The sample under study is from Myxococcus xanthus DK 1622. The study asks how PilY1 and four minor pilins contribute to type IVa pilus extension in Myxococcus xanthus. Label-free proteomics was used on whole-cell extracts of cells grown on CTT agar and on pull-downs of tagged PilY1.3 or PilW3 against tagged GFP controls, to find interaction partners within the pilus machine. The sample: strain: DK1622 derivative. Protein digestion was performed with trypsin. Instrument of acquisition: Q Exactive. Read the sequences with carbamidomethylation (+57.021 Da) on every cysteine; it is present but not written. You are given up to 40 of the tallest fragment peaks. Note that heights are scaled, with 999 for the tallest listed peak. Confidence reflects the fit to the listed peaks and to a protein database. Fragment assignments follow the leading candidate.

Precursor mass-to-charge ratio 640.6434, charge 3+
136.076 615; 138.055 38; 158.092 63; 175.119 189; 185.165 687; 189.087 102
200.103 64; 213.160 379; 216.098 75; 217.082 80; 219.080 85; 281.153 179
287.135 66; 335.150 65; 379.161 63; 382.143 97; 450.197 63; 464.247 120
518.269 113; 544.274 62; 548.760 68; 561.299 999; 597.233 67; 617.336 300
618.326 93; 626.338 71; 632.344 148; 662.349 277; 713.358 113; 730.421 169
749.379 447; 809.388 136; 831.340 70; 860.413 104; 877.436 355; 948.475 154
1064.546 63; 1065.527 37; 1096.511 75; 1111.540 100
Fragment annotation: 175.12 is y_1, 464.25 is y_4, 561.30 is y_5, 281.15 is y_5 2+, 749.38 is y_7, 877.44 is y_8, 948.48 is y_9, 1111.54 is y_10, 213.16 is b_2, 662.35 is b_6, 809.39 is b_7, 158.09 is y_1-NH3, 544.27 is y_5-NH3, 860.41 is y_8-NH3, 185.17 is a_2, 189.09 is internal ST, 200.10 is internal QA, 216.10 is internal SQ, 219.08 is internal AM[Oxidation], 287.14 is internal SQA, 379.16 is internal YSQ, 382.14 is internal AM[Oxidation]Y, 450.20 is internal YSQA, 136.08 is immonium Y
Assignment: VIYSQAM[Oxidation]YAQSTPSTTR
Conf.: 0.99
Mods: oxidation on M7; Chemical formula: C82H130N22O29S; Monoisotopic mass: 1918.9095 Da; Explained intensity: 78%; Cleavages seen: 9 of 16; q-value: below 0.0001; Measured neutral mass: 1918.908 Da; Stretches of unproven order: V1-I2, Y3-A6, S11-T12, S14-T16
Further peaks fit a co-eluting peptide: SEGNYIVTGANR/2 at m/z 640.82, with 217.08 is b_2, 518.27 is y_5, 617.34 is y_6, 730.42 is y_7, 1064.55 is y_10